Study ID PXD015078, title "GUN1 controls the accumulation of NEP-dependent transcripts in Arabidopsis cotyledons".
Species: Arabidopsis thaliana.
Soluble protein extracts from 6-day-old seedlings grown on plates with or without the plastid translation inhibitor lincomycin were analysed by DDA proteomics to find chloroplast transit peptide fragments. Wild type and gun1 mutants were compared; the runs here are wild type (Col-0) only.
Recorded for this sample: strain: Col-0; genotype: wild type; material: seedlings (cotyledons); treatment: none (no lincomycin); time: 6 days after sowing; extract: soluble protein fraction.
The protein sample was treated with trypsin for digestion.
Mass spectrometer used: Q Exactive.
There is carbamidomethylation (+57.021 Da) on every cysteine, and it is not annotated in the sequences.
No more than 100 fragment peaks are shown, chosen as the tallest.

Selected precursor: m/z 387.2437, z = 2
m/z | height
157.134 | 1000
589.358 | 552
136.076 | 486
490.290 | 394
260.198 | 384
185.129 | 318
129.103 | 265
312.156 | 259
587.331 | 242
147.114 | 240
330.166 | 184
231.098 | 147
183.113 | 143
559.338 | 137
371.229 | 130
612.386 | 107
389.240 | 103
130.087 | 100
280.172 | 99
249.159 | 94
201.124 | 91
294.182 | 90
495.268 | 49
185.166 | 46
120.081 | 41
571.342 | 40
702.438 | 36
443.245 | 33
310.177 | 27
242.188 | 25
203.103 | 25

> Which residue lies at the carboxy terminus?
K, lysine.

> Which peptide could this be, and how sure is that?
ALVTELK 0.99

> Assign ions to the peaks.
147.11	y1
260.20	y2
389.24	y3
490.29	y4
589.36	y5
702.44	y6
185.13	b2
129.10	y1-H2O
130.09	y1-NH3
242.19	y2-H2O
371.23	y3-H2O
571.34	y5-H2O
157.13	a2
183.11	internal-VT-H2O
201.12	internal-VT
203.10	internal-TE-CO
231.10	internal-TE
312.16	internal-VTE-H2O
330.17	internal-VTE